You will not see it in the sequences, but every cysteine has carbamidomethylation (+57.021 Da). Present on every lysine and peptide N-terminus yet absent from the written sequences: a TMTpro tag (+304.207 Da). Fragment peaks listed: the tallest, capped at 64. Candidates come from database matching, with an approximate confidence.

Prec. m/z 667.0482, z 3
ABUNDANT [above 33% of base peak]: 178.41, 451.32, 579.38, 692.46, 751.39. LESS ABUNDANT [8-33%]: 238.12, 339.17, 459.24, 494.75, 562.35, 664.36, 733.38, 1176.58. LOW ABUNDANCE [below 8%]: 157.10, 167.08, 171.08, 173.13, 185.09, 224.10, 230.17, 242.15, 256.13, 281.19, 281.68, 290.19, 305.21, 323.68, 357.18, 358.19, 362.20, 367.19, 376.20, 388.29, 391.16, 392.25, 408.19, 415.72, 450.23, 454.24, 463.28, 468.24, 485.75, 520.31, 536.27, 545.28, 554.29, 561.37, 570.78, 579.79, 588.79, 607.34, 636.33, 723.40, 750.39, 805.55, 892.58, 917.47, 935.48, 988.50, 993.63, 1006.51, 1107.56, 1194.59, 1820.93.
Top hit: SAGSGSPSATSILQK (99%)
Modified residues: only the fixed ones | Formula: C73[13C]14H149N19[15N]4O29 | Share of listed intensity explained: 59% | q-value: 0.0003 | Protein: Synergin gamma (SYNRG, Q9UMZ2) | Stretches of unproven order: P7-S8
Peak assignments:
- b6, 751.39
- y3, 692.46
- y2, 579.38
- y1, 451.32
- b11-H2O, 1176.58
- b6-H2O, 733.38
- y2-NH3, 562.35
- PSA-H2O internal, 238.12
- b5, 664.36
- b9, 1006.51
- SP-H2O internal, 167.08
- y4, 805.55
- b8, 935.48
- b4, 607.34
- a6, 723.40
- y5, 892.58
- y2-H2O, 561.37
- SP internal, 185.09
- tag ion, 305.21
- b11, 1194.59
- y6, 993.63
- b8-H2O, 917.47
- b3, 520.31
- PSAT internal, 357.18
- b2, 463.28
- b10, 1107.56
- SP-CO internal, 157.10
- y2-NH3++, 281.68
- PSA internal, 256.13
- b1, 392.25
- y2++, 290.19
- LQ internal, 242.15
- b9-H2O, 988.50

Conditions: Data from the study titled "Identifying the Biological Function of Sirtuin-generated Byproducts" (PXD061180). The material is from Homo sapiens. Conditions of this sample: strain: HCT116; material: cell lysate; extract: soluble fraction after 48-58 °C heat gradient; multiplexed treatments: water control, O-acetyl-ADP-ribose, ADP-ribose, nicotinamide, NAD, AMP (1 mM each). Cleavage enzyme: trypsin. Mass spectrometer: Orbitrap Fusion Lumos. Fragmentation method: HCD.